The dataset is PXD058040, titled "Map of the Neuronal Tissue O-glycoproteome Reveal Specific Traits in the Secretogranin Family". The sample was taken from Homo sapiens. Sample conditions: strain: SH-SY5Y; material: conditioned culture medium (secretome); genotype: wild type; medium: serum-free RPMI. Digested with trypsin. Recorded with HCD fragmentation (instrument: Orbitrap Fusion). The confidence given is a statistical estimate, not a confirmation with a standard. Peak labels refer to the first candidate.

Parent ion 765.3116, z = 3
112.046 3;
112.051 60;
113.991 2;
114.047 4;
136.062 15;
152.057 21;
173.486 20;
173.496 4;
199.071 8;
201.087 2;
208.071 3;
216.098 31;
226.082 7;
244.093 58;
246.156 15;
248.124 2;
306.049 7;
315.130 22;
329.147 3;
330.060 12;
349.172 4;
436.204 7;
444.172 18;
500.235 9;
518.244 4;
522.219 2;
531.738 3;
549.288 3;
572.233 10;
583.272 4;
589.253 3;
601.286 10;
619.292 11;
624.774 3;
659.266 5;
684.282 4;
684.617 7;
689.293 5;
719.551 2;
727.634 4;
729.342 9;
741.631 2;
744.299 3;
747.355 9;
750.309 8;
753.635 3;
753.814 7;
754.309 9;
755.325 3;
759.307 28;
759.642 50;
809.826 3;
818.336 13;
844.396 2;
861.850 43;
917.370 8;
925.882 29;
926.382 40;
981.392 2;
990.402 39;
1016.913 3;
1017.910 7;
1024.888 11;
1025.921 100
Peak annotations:
m/z 246.156: y2 +AR
m/z 531.738: y9 2+
m/z 589.253: y10 2+ +D
m/z 624.774: y11 2+ +A
m/z 689.293: y12 2+ +E
m/z 753.814: y13 2+ +E
m/z 818.336: y14 2+ +E
m/z 861.850: y15 2+ +S
m/z 925.882: y16 2+ +Q
m/z 990.402: y17 2+ +E
m/z 1025.921: y18 2+ +A
m/z 684.282: y18 3+
m/z 244.093: b2 +[+57.0215]-GE
m/z 315.130: b3 +A
m/z 444.172: b4 +E
m/z 572.233: b5 +Q
m/z 659.266: b6 +S
m/z 1024.888: b18 2+
m/z 809.826: y14-NH3 2+
m/z 917.370: y16-NH3 2+
m/z 981.392: y17-H2O 2+
m/z 1016.913: y18-H2O 2+
m/z 226.082: b2-H2O
m/z 216.098: a2
m/z 759.307: prec-H2O 3+
m/z 759.642: prec-NH3 3+
m/z 201.087: internal-EA
m/z 329.147: internal-AEQ
m/z 684.617: y18 3+ M+1
m/z 754.309: y13 2+ M+1
m/z 926.382: y16 2+ M+1
Candidates, best first:
  [+57.0215]-GEAEQSEEEADEEDKAEDAR, 0.65
  GE[+57.0215]AEQSEEEADEEDKAEDAR, 0.05
Precursor neutral mass: 2292.913 Da